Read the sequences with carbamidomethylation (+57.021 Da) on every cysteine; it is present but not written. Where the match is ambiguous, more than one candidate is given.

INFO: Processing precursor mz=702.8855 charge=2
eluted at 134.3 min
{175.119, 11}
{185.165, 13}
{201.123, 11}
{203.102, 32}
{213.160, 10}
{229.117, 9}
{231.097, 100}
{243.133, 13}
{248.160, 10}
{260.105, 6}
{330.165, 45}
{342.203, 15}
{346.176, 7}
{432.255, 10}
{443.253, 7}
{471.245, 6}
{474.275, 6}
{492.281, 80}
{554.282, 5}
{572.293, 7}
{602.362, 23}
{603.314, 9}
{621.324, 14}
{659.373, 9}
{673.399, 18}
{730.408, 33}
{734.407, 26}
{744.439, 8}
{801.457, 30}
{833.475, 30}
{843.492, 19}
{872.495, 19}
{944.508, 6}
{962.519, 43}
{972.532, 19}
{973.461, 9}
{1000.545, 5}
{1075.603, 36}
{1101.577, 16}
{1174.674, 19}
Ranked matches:
#1 TEVLEVLEPFTK | 0.99
Mods: none | Chemical formula: C65H105N13O21 | Calculated monoisotopic mass: 1403.7548 Da | Mass error: +1.2 ppm | Intensity explained: 70% | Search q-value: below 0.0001 | Organism: Aquifex aeolicus
Annotated peaks: 185.17 int VL-CO, 201.12 int EV-CO, 203.10 a2, 213.16 int VL, 229.12 int EV, 231.10 b2, 243.13 int LE, 248.16 y2, 330.17 b3, 342.20 int EVL, 346.18 int PFT, 443.25 b4, 471.25 int EVLE, 474.28 y4-H2O, 492.28 y4, 554.28 b5-H2O, 572.29 b5, 603.31 y5-H2O, 621.32 y5, 734.41 y6, 833.48 y7, 944.51 y8-H2O, 962.52 y8, 1075.60 y9, 1174.67 y10

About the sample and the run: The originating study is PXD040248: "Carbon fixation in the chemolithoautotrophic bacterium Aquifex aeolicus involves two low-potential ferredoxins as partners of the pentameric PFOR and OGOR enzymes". Derived from Aquifex aeolicus. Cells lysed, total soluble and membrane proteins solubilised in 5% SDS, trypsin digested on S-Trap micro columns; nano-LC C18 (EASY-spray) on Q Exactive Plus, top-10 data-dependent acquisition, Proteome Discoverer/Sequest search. Experimental condition: strain: VF5; material: cells; medium: SME mineral medium with thiosulfate under H2/CO2; time: late exponential phase; extract: total protein extract (5% SDS), S-Trap digestion. Proteins were digested with trypsin. Fragmentation | HCD.